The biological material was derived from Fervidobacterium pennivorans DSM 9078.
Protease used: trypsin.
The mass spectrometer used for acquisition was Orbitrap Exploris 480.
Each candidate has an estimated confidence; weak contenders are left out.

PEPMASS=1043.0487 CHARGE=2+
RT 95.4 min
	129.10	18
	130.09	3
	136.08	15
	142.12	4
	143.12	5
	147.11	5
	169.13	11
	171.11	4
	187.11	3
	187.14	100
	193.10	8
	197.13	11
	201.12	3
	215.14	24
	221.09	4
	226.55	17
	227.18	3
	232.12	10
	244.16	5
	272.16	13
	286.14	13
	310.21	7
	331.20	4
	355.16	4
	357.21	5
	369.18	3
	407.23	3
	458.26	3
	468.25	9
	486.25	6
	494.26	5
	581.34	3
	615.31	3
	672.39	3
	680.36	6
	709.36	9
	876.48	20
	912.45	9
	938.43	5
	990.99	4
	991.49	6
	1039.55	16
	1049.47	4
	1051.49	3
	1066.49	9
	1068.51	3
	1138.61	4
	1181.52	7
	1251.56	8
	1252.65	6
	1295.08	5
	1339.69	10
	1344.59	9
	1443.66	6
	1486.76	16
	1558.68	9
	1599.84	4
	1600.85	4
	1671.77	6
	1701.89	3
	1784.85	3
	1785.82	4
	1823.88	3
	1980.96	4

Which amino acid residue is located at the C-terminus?
Lysine, written K.

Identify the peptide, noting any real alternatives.
LGDVTIFSNVYPVSVYSPK
Confidence in the match: 99%
Could also be: n/a

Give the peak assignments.
129.10 = y1-H2O+; 130.09 = y1-NH3+; 136.08 = imm. Y; 143.12 = a2+; 147.11 = y1+; 171.11 = b2+; 244.16 = y2+; 286.14 = b3+; 331.20 = y3+; 458.26 = a5+; 468.25 = b5-H2O+; 486.25 = b5+; 494.26 = y4+; 680.36 = y6+; 876.48 = y8+; 1039.55 = y9+; 1138.61 = y10+; 1252.65 = y11+; 1339.69 = y12+; 1486.76 = y13+; 1599.84 = y14+; 1600.85 = y14+ 13C

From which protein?
PEGA domain-containing protein (Ferpe_2034, H9UEY8), residues 129 to 147.

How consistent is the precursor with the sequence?
m/z (calc) = 1043.0488; error = -0.1 ppm.

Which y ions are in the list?
y1, y2, y3, y4, y6, y8, y9, y10, y11, y12, y13 and y14.

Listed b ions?
b2, b3 and b5.